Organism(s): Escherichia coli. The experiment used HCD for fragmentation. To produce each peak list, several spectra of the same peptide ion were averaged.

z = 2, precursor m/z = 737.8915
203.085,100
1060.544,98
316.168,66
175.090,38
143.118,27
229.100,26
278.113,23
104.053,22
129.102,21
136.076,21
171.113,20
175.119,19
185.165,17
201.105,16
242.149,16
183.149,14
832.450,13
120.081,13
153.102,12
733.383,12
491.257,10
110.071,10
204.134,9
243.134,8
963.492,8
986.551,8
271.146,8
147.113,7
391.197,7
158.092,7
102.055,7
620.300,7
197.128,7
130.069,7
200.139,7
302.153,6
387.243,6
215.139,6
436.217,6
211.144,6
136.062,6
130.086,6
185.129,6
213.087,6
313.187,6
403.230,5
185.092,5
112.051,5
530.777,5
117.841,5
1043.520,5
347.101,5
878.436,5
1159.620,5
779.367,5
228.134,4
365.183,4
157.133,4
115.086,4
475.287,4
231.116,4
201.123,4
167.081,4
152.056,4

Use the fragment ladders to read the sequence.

The precursor, m/z 737.8915 with charge state 2+, has neutral mass 1473.768 Da.

y ladder as read from the C-terminus, with water plus a proton (19.018) as the base:
y1 175.119: +156.101 = R
y? 491.257: +316.138 = a stretch of undetermined residues
y? 620.300: +129.043 = E
y? 733.383: +113.083 = L/I
y? 832.450: +99.067 = V
y? 963.492: +131.042 = M
y? 1060.544: +97.052 = P
y? 1159.620: +99.076 = V
MH+ - last y ion: 315.16 = a stretch of undetermined residues

Take a proton (1.007) as the start and read the b series from the N-terminus:
b2 203.085: +202.078 = a mass that would fit A + M, or C + V, or D + S, or T + T
b3 316.168: +113.083 = L/I

Together the steps give [202.078 Da]LVPMVLE[316.138 Da]R, with each open stretch written as its mass. L is written for L/I.

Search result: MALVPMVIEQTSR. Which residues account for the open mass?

MA weighs 202.078, for the gap of 202.078.
QTS weighs 316.138, for the gap of 316.138.
Whole peptide: calculated 1473.768 Da, measured 1473.768.

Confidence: near certain, 99%
Fragment matches:
m/z 102.06: E immonium
m/z 104.05: M immonium
m/z 157.13: int. AL-CO
m/z 158.09: y1-NH3+
m/z 175.09: a2+
m/z 175.12: y1+
m/z 185.13: int. AL
m/z 197.13: int. VP
m/z 201.11: int. PM-CO
m/z 203.09: b2+
m/z 215.14: int. IE-CO
m/z 229.10: int. PM
m/z 231.12: int. MV
m/z 243.13: int. IE
m/z 316.17: b3+
m/z 491.26: y4+
m/z 530.78: y9++
m/z 620.30: y5+
m/z 733.38: y6+
m/z 832.45: y7+
m/z 963.49: y8+
m/z 1043.52: y9-NH3+
m/z 1060.54: y9+
m/z 1159.62: y10+